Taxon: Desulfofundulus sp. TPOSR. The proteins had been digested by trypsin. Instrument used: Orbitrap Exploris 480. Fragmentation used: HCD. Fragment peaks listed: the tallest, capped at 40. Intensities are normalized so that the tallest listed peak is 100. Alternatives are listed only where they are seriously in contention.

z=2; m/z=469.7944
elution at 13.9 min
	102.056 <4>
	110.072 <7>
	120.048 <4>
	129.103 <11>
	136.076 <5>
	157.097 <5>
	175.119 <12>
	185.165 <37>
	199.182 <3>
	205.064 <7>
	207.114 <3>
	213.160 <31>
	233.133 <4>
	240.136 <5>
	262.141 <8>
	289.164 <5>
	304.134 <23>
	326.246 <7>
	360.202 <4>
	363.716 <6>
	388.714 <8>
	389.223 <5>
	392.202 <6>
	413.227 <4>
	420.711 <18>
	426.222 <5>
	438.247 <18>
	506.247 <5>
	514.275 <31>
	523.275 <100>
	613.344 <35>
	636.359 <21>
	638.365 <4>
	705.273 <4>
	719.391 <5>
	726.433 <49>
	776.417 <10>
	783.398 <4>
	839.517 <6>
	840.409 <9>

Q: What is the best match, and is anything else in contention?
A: VLLVTTHR [0.99]

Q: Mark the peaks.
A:
110.072 → immonium H
175.119 → y1
185.165 → a2
213.160 → b2
326.246 → b3
363.716 → y6++
413.227 → y3
514.275 → y4
613.344 → y5
726.433 → y6
839.517 → y7